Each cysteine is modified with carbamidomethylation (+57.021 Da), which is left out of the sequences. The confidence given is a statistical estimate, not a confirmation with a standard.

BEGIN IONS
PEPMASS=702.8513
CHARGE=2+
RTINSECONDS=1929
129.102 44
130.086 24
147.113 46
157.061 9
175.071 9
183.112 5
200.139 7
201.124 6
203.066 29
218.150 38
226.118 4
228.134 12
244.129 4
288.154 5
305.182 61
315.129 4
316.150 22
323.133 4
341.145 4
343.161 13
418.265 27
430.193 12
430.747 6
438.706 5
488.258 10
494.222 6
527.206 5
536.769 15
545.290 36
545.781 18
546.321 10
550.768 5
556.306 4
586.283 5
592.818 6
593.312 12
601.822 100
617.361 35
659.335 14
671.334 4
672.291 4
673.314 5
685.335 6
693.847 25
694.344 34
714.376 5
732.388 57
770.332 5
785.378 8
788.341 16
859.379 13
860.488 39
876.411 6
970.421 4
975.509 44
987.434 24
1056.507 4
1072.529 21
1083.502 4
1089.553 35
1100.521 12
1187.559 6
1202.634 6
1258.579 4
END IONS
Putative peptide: SDLNDKDAQLSAK (99%)
Chemical formula: C57H97N17O24
Precursor error: -0.8 ppm
Explained intensity: 88%
Bond coverage: 12 of 12
From protein: Putative immunoreactive 43 kDa antigen PG32 (PBR_2501, D8DZE1)
Taxon: Segatella baroniae
Observed mass: 1403.688 Da
Peak assignments: 147.113 (y1), 218.150 (y2), 305.182 (y3), 418.265 (y4), 546.321 (y5), 617.361 (y6), 732.388 (y7), 860.488 (y8), 430.747 (y8++), 975.509 (y9), 488.258 (y9++), 1089.553 (y10), 1202.634 (y11), 601.822 (y11++), 659.335 (y12++), 203.066 (b2), 316.150 (b3), 430.193 (b4), 673.314 (b6), 788.341 (b7), 859.379 (b8), 987.434 (b9), 494.222 (b9++), 1100.521 (b10), 550.768 (b10++), 1187.559 (b11), 129.102 (y1-H2O), 130.086 (y1-NH3), 200.139 (y2-H2O), 201.124 (y2-NH3), 714.376 (y7-H2O), 1072.529 (y10-NH3), 536.769 (y10-NH3++), 592.818 (y11-H2O++), 593.312 (y11-NH3++), 527.206 (b5-H2O), 770.332 (b7-H2O), 1083.502 (b10-NH3), 175.071 (a2), 288.154 (a3), 693.847 (precursor-H2O++), 694.344 (precursor-NH3++), 228.134 (int. LN), 244.129 (int. DK), 315.129 (int. DAQ), 343.161 (int. DLN)

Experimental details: Sample from Segatella baroniae B14. Sample details: strain: B14; material: cells; medium: M2-B. Digest: trypsin. MS instrument: Q Exactive HF | fragmentation: HCD.